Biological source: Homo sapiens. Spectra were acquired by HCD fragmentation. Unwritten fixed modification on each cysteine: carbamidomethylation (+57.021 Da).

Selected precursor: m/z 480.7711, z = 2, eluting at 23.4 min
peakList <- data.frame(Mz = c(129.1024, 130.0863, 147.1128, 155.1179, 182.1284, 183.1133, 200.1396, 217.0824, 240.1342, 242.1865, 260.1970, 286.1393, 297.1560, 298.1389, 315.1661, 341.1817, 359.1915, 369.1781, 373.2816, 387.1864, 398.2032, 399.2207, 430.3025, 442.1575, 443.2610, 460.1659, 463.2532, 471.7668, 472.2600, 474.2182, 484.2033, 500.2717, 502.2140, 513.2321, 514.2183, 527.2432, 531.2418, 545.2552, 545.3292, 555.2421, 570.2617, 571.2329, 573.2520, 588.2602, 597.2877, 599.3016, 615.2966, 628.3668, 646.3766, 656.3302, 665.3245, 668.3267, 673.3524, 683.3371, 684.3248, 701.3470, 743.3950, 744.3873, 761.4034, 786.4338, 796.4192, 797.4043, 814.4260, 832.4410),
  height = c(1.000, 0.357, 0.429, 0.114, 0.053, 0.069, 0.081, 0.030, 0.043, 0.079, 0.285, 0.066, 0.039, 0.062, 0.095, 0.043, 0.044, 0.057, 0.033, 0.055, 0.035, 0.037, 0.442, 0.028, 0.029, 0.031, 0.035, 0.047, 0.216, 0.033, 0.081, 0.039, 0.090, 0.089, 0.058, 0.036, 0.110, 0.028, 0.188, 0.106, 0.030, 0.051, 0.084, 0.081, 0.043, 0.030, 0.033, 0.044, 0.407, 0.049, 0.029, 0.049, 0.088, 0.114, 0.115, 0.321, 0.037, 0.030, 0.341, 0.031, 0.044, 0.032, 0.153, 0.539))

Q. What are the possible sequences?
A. KADTN(deam)GIIK, near certain, 99%

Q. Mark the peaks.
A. y1 at 147.11 | y2 at 260.20 | y3 at 373.28 | y4 at 430.30 | y5 at 545.33 | y6 at 646.38 | y7 at 761.40 | y8 at 832.44 | b2 at 200.14 | b3 at 315.17 | b5 at 531.24 | b6 at 588.26 | b7 at 701.35 | b8 at 814.43 | y1-H2O at 129.10 | y1-NH3 at 130.09 | y2-H2O at 242.19 | y6-H2O at 628.37 | y7-H2O at 743.40 | b2-H2O at 182.13 | b2-NH3 at 183.11 | b3-H2O at 297.16 | b3-NH3 at 298.14 | b4-H2O at 398.20 | b5-H2O at 513.23 | b5-NH3 at 514.22 | b6-NH3 at 571.23 | b7-H2O at 683.34 | b7-NH3 at 684.32 | b8-H2O at 796.42 | b8-NH3 at 797.40 | a7 at 673.35 | a8 at 786.43 | p-H2O(2+) at 471.77 | p-NH3(2+) at 472.26 | int(DT) at 217.08 | int(N(deam)GI) at 286.14 | int(TN(deam)GI) at 387.19 | int(N(deam)GII) at 399.22

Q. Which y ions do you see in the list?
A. y1, y2, y3, y4, y5, y6, y7 and y8.